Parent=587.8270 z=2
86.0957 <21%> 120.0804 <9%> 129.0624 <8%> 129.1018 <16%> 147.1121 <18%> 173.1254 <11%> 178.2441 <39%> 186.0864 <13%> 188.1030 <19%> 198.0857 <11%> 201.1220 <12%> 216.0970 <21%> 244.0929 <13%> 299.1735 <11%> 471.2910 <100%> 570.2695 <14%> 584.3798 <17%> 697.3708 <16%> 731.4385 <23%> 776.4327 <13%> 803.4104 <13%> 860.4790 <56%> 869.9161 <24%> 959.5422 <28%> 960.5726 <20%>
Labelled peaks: 147.1121: y1 +K | 471.2910: y4 +PNL | 584.3798: y5 +I | 731.4385: y6 +F | 860.4790: y7 +E | 959.5422: y8 +V | 216.0970: b2 +NT | 129.1018: y1-18 | 198.0857: b2-18 | 188.1030: a2 | 201.1220: internal TV | 86.0957: immonium L/I | 120.0804: immonium F
Match: NTVEFIPNLK [99%]
Elemental formula: C54H87N13O16 | Calculated monoisotopic mass: 1173.6394 Da | Share of listed intensity explained: 64% | Neutral mass: 1173.639 Da | Order taken from the database: N1-T2, P7-L9

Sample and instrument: Sample details: organism: Saccharomyces cerevisiae. Cleavage enzyme: trypsin. Fragmentation was carried out by HCD.